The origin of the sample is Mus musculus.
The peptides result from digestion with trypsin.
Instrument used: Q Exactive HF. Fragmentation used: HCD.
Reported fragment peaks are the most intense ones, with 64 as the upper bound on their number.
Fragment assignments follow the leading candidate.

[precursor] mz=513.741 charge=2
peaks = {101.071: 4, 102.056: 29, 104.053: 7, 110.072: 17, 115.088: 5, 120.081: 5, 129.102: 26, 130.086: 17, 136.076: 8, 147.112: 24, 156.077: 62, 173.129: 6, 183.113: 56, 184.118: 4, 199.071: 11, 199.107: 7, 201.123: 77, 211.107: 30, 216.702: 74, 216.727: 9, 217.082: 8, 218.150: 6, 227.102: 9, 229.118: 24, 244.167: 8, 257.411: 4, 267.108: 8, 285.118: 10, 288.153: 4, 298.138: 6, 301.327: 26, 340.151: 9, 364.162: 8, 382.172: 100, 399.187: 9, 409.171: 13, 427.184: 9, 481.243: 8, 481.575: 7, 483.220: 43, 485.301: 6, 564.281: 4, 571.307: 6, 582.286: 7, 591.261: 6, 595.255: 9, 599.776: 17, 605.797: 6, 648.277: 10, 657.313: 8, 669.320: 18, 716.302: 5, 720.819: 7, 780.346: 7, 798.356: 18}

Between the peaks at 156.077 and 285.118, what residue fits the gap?
The two peaks differ by 129.041; this matches glutamate (E), residue mass 129.043.

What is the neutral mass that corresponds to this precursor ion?
1025.467 Da; that is (m/z − 1.00728) times 2.

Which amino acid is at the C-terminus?
Histidine, i.e. H.

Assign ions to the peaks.
156.077 y1, 285.118 y2, 382.172 y3, 483.220 y4, 582.286 y5, 669.320 y6, 798.356 y7, 229.118 b2, 267.108 y2-H2O, 364.162 y3-H2O, 564.281 y5-H2O, 780.346 y7-H2O, 211.107 b2-H2O, 340.151 b3-H2O, 427.184 b4-H2O, 102.056 a1, 201.123 a2, 199.071 internal ES-H2O, 199.107 internal TP, 217.082 internal ES, 227.102 internal PE, 288.153 internal SVT, 110.072 imm H

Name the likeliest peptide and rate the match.
  EVESVTPEH | 99%

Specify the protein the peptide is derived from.
Trifunctional enzyme subunit alpha, mitochondrial (Hadha, Q8BMS1), residues 461 to 469.

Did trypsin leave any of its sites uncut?
No missed cleavages.